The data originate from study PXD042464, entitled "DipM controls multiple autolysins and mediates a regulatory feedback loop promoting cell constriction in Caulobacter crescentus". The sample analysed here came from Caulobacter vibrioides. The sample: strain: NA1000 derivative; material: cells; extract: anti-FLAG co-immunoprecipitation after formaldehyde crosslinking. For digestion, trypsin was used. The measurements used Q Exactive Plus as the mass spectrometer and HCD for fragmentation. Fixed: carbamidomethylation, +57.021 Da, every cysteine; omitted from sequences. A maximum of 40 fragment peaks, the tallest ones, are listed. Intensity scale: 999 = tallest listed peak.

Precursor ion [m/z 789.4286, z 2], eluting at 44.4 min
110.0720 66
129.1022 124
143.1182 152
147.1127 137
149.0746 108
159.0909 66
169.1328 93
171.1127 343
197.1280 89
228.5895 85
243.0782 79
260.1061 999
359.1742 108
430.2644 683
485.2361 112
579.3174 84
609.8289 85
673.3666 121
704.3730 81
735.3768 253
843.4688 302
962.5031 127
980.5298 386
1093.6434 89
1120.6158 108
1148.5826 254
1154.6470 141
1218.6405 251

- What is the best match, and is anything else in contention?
  AVENALHGLGWPSVK (confidence 0.99)

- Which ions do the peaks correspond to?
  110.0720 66 imm(H)
129.1022 124 y1-H2O
143.1182 152 a2
147.1127 137 y1
149.0746 108 ?
159.0909 66 imm(W)
169.1328 93 ?
171.1127 343 b2
197.1280 89 ?
228.5895 85 ?
243.0782 79 ?
260.1061 999 ?
359.1742 108 ?
430.2644 683 y4
485.2361 112 b5
579.3174 84 ?
609.8289 85 ?
673.3666 121 y6
704.3730 81 y13 2+
735.3768 253 b7
843.4688 302 y8
962.5031 127 b10
980.5298 386 y9
1093.6434 89 ?
1120.6158 108 ?
1148.5826 254 b11
1154.6470 141 ?
1218.6405 251 ?

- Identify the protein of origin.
  Phosphoribosylformylglycinamidine synthase subunit PurS (purS, A0A0H3CCH0), residues 20 to 34.